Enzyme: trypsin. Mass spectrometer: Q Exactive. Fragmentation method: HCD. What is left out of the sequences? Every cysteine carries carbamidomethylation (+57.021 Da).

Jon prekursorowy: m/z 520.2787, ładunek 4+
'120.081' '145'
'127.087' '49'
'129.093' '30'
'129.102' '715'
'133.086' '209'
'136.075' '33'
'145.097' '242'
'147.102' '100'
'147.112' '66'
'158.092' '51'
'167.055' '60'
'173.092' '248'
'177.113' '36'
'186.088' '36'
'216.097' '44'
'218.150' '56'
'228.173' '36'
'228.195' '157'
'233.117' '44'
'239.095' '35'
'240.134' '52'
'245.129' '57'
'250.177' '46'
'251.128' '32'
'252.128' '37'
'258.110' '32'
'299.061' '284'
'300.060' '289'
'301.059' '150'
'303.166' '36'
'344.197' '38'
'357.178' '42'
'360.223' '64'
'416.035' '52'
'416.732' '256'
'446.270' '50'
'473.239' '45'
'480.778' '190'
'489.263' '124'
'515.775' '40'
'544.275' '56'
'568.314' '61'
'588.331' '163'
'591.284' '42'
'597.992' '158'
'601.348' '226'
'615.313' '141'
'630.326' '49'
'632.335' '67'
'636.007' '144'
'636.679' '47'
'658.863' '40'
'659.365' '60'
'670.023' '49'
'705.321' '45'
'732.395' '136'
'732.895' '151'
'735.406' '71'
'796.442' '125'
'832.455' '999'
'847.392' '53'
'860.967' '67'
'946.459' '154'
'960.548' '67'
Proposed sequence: ATNAEKFDAAVKPFVEAAAK 0.99
PTMs: none | Elemental formula: C94H148N24O29 | Calculated monoisotopic mass: 2077.0844 Da | Explained intensity: 68% | Backbone bonds with an ion: 16 of 19 | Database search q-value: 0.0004 | Observed mass: 2077.086 Da | Order taken from the database: A1-T2, A9-V11
Labelled peaks: y1 = 147.112, y2 = 218.150, y3²⁺ = 145.097, y4 = 360.223, y5 = 489.263, y6 = 588.331, y7 = 735.406, y8 = 832.455, y8²⁺ = 416.732, y9 = 960.548, y9²⁺ = 480.778, y12²⁺ = 601.348, y13²⁺ = 658.863, y14²⁺ = 732.395, y15²⁺ = 796.442, y16²⁺ = 860.967, y17³⁺ = 597.992, y18³⁺ = 636.007, b2 = 173.092, b6 = 615.313, y1-H2O = 129.102, precursor-H2O⁴⁺ = 515.775, internal-NA-CO = 158.092, internal-NA = 186.088, internal-TN = 216.097, internal-PF = 245.129, internal-DAA = 258.110, internal-PFV = 344.197, internal-DAAV = 357.178, internal-PFVE = 473.239, internal-PFVEA = 544.275, imm(F) = 120.081, y13²⁺ M+1 = 659.365, y14²⁺ M+1 = 732.895